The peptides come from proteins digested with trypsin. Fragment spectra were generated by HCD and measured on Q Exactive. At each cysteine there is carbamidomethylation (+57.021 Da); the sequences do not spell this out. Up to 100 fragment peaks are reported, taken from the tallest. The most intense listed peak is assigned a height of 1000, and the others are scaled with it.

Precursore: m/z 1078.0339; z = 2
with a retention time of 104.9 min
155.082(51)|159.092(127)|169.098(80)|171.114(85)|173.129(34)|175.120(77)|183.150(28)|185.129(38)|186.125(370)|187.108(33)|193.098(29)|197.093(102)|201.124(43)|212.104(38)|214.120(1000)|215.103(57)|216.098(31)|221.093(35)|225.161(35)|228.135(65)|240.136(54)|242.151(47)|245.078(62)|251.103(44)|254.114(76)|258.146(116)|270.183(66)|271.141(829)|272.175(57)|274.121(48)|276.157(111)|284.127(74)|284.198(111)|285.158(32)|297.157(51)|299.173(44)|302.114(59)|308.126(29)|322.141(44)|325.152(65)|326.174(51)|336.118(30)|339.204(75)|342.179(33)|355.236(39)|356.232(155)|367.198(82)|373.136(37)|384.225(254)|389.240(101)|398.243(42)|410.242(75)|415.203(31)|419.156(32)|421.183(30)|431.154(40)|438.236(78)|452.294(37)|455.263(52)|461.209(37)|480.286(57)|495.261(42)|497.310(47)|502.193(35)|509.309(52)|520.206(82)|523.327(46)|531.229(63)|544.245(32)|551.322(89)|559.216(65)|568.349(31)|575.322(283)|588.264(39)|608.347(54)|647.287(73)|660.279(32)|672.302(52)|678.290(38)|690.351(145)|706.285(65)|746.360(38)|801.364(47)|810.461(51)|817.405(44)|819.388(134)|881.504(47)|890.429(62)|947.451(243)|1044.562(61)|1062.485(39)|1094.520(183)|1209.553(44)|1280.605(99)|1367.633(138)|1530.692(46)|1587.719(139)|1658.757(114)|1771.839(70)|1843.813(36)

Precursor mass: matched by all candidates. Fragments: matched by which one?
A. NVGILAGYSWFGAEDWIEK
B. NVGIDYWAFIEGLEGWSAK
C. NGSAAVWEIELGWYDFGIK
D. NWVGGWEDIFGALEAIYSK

The peptide is NVGILAGYSWFGAEDWIEK (A). The matched b and y ions number 19 for A, 4 for B, 0 for C and 0 for D.

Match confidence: 0.99
Peaks accounted for:
159.092,immonium W
171.114,GI internal
185.129,LA internal
186.125,a2+
193.098,GY-CO internal
197.093,b2-NH3+
214.120,b2+
221.093,GY internal
242.151,LAG internal
245.078,ED internal
251.103,YS internal
254.114,b3-NH3+
258.146,y2-H2O+
270.183,VGI internal
271.141,b3+
274.121,SW internal
276.157,y2+
284.198,GIL internal
302.114,DW internal
308.126,GYS internal
355.236,GILA internal
356.232,a4+
367.198,b4-NH3+
373.136,GAED internal
384.225,b4+
389.240,y3+
415.203,DWI internal
480.286,b5-NH3+
497.310,b5+
502.193,AEDW internal
544.245,EDWI internal
551.322,b6-NH3+
568.349,b6+
575.322,y4+
608.347,b7-NH3+
690.351,y5+
819.388,y6+
890.429,y7+
947.451,y8+
1094.520,y9+
1280.605,y10+
1367.633,y11+
1530.692,y12+
1587.719,y13+
1658.757,y14+
1771.839,y15+